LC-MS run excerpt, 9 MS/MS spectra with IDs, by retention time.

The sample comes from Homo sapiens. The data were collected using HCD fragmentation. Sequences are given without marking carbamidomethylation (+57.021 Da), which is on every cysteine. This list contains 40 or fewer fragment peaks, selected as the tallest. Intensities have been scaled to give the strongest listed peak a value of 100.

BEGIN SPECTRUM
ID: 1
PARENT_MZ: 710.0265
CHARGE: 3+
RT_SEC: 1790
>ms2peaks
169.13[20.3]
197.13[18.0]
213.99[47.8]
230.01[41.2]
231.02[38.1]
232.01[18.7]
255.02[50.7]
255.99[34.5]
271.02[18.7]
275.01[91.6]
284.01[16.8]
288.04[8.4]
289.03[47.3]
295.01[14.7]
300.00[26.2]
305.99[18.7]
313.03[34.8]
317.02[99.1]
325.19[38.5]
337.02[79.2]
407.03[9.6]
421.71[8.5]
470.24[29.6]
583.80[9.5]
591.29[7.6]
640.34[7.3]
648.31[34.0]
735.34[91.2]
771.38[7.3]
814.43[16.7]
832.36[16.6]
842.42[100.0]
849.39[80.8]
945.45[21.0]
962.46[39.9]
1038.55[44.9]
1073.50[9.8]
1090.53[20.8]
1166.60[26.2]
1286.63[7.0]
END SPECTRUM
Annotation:
int(PV-CO) 169.13
int(PV) 197.13
int(PVQ) 325.19
b8++ 421.71
b9++ 470.24
b11++ 583.80
y5 591.29
b12++ 640.34
y6 648.31
y7 735.34
b7 771.38
a8 814.43
y8-NH3 832.36
b8 842.42
y8 849.39
y9-NH3 945.45
y9 962.46
b10 1038.55
y10-NH3 1073.50
y10 1090.53
b11 1166.60
Sequences that fit: {"SRPQQSSAPVQLNSGSQSNR": "90%"}
Chemical formula: C84H142N32O33; Calculated monoisotopic mass: 2127.0417 Da; Precursor error: +7.5 ppm; From protein: SH3 domain-containing YSC84-like protein 1 (SH3YL1, Q96HL8)

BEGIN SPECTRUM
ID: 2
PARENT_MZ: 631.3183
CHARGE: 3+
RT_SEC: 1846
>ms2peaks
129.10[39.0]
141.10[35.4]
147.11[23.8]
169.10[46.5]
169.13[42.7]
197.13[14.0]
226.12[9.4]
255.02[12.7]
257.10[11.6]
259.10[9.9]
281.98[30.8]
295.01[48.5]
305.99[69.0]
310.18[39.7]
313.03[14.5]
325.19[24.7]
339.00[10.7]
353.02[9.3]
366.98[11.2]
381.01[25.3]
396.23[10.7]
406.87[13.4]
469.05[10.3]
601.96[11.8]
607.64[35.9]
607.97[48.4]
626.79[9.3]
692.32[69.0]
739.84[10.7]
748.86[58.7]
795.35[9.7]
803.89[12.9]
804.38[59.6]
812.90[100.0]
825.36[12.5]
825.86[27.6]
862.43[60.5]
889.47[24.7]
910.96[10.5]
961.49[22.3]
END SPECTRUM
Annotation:
y1-H2O 129.10
a2 141.10
y1 147.11
b2 169.10
int(PV-CO) 169.13
int(PV) 197.13
int(NSG) 259.10
y2 310.18
int(PVQ) 325.19
b4 396.23
y16+++ 607.64
y16+++ 13C 607.97
y11-NH3++ 626.79
y12++ 692.32
y13++ 748.86
y14-H2O++ 803.89
y14-NH3++ 804.38
y14++ 812.90
y15++ 862.43
y16++ 910.96
Sequences that fit: {"APVQLNSGSQSNRNEYK": "90%"}
Chemical formula: C78H126N26O29; Calculated monoisotopic mass: 1890.9184 Da; Precursor error: +7.7 ppm; From protein: SH3 domain-containing YSC84-like protein 1 (SH3YL1, Q96HL8)

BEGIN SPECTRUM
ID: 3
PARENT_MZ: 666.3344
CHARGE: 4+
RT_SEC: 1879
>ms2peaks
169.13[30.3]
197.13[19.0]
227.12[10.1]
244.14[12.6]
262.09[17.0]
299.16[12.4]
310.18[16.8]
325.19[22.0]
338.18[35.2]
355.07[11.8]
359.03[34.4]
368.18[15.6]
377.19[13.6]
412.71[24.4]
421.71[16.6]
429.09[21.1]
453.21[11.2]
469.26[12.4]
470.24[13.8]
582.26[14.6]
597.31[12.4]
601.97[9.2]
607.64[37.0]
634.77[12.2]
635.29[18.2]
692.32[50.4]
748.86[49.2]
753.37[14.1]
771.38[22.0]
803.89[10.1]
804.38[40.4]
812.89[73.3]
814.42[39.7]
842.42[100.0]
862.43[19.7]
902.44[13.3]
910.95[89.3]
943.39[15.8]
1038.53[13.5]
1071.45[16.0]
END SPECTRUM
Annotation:
int(PV-CO) 169.13
int(PV) 197.13
b2-NH3 227.12
b2 244.14
b5++ 299.16
y2 310.18
int(PVQ) 325.19
b7-H2O++ 377.19
b8-H2O++ 412.71
b8++ 421.71
b4 469.26
b9++ 470.24
b5 597.31
y16+++ 607.64
y11++ 635.29
y12++ 692.32
y13++ 748.86
b7-H2O 753.37
b7 771.38
y14++ 812.89
a8 814.42
b8 842.42
y15++ 862.43
y16-NH3++ 902.44
y16++ 910.95
b10 1038.53
Sequences that fit: {"SRPQQSSAPVQLNSGSQSNRNEYK": "99%"}
Chemical formula: C108H176N38O41; Calculated monoisotopic mass: 2661.2855 Da; Precursor error: +8.6 ppm; From protein: SH3 domain-containing YSC84-like protein 1 (SH3YL1, Q96HL8)

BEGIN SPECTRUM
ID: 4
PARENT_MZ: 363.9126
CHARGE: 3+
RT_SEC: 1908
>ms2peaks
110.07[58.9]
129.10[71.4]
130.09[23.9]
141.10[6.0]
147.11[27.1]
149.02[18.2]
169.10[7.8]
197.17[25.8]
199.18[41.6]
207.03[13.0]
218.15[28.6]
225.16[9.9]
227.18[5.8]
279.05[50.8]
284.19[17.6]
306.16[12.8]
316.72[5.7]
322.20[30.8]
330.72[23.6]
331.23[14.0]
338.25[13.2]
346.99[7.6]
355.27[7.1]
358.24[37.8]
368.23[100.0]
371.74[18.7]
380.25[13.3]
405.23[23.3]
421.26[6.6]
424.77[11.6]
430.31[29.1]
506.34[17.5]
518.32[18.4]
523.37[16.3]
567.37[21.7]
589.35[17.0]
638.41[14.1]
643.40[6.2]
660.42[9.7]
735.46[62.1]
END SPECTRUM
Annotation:
immonium H 110.07
y1-H2O 129.10
y1-NH3 130.09
int(PA-CO) 141.10
y1 147.11
int(PA) 169.10
int(II-CO) 199.18
y2 218.15
b2-NH3 225.16
int(II) 227.18
y5++ 284.19
int(PAH) 306.16
b6-NH3++ 322.20
b6++ 330.72
y3 331.23
b3-NH3 338.25
b3 355.27
parent-NH3+++ 358.24
y7++ 368.23
b7-NH3++ 371.74
b7++ 380.25
int(PAHV) 405.23
int(AHVI) 421.26
y8++ 424.77
y4 430.31
b5-NH3 506.34
int(PAHVI) 518.32
b5 523.37
y5 567.37
int(PAHVIA) 589.35
y6 638.41
b6-NH3 643.40
b6 660.42
y7 735.46
Sequences that fit: {"KIIPAHVIAK": "99%"}
Chemical formula: C52H92N14O11; Calculated monoisotopic mass: 1088.7070 Da; Precursor error: +8.2 ppm; From protein: SH3 domain-containing YSC84-like protein 1 (SH3YL1, Q96HL8)

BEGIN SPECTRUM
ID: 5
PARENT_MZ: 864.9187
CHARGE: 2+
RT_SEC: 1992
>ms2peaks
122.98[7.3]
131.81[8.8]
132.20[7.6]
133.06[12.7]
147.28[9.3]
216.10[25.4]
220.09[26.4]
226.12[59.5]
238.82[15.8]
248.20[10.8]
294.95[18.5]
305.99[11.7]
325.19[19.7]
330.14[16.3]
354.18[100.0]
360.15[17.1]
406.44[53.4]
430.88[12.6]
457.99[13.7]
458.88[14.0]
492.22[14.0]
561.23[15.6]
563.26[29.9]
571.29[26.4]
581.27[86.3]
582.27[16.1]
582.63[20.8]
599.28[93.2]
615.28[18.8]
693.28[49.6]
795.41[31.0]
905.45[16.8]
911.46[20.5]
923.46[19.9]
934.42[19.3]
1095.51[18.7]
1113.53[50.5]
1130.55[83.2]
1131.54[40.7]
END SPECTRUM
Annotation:
y1 133.06
int(QS) 216.10
y2 220.09
b2 226.12
int(PVQ) 325.19
y3-H2O 330.14
b3 354.18
int(SGSQ) 360.15
y6-H2O 561.23
b6-H2O 581.27
b6 599.28
y7 693.28
b8 795.41
b9-H2O 905.45
b9 923.46
y9 934.42
y11-NH3 1113.53
y11 1130.55
Sequences that fit: {"PQQSSAPVQLNSGSQSN": "99%"}
Chemical formula: C69H113N23O29; Calculated monoisotopic mass: 1727.8075 Da; Precursor error: +8.9 ppm; From protein: SH3 domain-containing YSC84-like protein 1 (SH3YL1, Q96HL8)

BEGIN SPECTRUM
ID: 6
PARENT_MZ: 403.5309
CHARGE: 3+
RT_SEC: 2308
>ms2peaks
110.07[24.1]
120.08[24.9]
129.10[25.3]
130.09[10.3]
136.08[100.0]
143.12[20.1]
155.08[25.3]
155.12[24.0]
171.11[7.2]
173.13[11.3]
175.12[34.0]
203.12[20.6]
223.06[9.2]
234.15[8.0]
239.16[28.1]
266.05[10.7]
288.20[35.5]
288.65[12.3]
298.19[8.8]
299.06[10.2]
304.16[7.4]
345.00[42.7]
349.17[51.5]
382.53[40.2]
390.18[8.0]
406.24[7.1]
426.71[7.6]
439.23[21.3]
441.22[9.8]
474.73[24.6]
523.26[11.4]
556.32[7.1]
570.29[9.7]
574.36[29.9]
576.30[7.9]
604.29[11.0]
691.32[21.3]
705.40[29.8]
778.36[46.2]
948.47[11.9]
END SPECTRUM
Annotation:
immonium H 110.07
immonium Y 136.08
y1 175.12
y2 304.16
y9+++ 349.17
y3 441.22
y8++ 474.73
y9++ 523.26
y4 604.29
y5 691.32
y6 778.36
y8 948.47
Sequences that fit: {"YPGLSSYHER": "99%"}
Chemical formula: C54H77N15O17; Calculated monoisotopic mass: 1207.5622 Da; Precursor error: +7.2 ppm; From protein: SH3 domain-containing YSC84-like protein 1 (SH3YL1, Q96HL8)

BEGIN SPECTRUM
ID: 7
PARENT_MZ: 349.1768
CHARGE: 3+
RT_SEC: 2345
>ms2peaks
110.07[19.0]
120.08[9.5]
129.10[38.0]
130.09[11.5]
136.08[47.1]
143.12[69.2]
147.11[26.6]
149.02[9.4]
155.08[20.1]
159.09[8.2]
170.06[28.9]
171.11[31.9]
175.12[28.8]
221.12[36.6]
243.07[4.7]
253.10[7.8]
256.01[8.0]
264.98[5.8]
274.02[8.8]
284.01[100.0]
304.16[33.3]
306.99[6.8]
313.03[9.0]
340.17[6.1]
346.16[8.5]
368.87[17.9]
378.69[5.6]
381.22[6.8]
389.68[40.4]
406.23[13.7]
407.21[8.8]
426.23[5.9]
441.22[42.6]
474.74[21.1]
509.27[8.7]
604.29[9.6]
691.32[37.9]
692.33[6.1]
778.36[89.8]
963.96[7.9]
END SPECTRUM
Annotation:
immonium H 110.07
immonium Y 136.08
int(GL-CO) 143.12
b2 155.08
int(GL) 171.11
y1 175.12
y3++ 221.12
y2 304.16
y5++ 346.16
y6++ 389.68
y3 441.22
y8++ 474.74
y4 604.29
y5 691.32
y6 778.36
Sequences that fit: {"PGLSSYHER": "99%"}
Chemical formula: C45H68N14O15; Calculated monoisotopic mass: 1044.4989 Da; Precursor error: +9.3 ppm; From protein: SH3 domain-containing YSC84-like protein 1 (SH3YL1, Q96HL8)

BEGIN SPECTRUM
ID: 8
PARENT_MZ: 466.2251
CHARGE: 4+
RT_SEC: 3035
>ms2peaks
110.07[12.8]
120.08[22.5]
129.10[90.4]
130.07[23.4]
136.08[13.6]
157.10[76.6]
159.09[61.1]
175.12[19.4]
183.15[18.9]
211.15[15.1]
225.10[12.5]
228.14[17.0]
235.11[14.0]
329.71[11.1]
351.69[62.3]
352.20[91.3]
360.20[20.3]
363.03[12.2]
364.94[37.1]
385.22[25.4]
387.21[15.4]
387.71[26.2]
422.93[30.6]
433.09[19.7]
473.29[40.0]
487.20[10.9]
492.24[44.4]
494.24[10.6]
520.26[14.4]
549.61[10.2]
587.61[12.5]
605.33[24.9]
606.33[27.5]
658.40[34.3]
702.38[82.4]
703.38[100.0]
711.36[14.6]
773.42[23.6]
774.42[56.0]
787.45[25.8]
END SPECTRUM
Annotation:
immonium H 110.07
immonium F 120.08
immonium W 159.09
y6++ 329.71
y3 360.20
y7-H2O++ 385.22
y9+++ 387.21
y4 473.29
int(DSHF) 487.20
y12+++ 520.26
y14+++ 587.61
y6 658.40
y11++ 711.36
y7 787.45
Sequences that fit: {"TDSHFDWWEGKLRGQ": "99%"}
Chemical formula: C84H116N24O25; Calculated monoisotopic mass: 1860.8543 Da; Precursor error: +9.1 ppm; From protein: SH3 domain-containing YSC84-like protein 1 (SH3YL1, Q96HL8)

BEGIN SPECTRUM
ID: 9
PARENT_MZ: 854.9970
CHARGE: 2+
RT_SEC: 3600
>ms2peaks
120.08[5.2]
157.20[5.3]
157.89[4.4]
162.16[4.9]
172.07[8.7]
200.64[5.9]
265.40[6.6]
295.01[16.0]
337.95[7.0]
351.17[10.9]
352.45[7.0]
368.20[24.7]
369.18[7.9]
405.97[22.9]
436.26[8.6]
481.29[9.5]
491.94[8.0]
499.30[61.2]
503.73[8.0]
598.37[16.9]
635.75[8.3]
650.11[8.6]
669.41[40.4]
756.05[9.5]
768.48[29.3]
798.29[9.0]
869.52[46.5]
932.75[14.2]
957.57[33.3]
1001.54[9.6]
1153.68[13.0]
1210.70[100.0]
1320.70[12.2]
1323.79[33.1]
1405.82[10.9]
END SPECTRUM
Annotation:
b2 172.07
b4-H2O 368.20
b4-NH3 369.18
b5-H2O 481.29
y5 499.30
y6 598.37
y7 669.41
y8 768.48
y9 869.52
y12 1153.68
b13 1210.70
y14 1323.79
Sequences that fit: {"GNLTLGGNLTVAVGPLGR": "90%"}
Chemical formula: C74H129N23O23; Calculated monoisotopic mass: 1707.9632 Da; Precursor error: +9.5 ppm; From protein: SH3 domain-containing YSC84-like protein 1 (SH3YL1, Q96HL8)